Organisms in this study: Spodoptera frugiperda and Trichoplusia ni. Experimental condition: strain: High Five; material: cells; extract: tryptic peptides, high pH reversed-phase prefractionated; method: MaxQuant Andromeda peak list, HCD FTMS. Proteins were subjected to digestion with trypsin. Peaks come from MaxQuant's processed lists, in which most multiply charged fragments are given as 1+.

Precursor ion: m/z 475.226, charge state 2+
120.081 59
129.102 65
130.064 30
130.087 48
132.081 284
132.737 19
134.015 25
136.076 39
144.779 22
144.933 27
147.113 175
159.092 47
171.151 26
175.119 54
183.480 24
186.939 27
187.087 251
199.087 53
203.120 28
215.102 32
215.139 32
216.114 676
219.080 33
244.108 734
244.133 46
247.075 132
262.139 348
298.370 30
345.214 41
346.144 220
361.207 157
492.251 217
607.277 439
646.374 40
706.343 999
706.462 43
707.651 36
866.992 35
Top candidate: GWVDMVDK
Conf.: very strong
Competing matches: none
Modified residues: none
Molecular formula: C42H64N10O13S
Calculated mass: 948.4375 Da
Cleavages seen: 6 of 7
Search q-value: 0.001
Fragment ions: 706.34 y6+; 244.11 b2+; 216.11 a2+; 607.28 y5+; 262.14 y2+; 346.14 int. VDM; 492.25 y4+; 147.11 y1+; 361.21 y3+; 247.08 int. DM; 129.10 y1-H2O+; 130.09 y1-NH3+; 159.09 W immonium; 219.08 int. DM-CO; 215.10 int. VD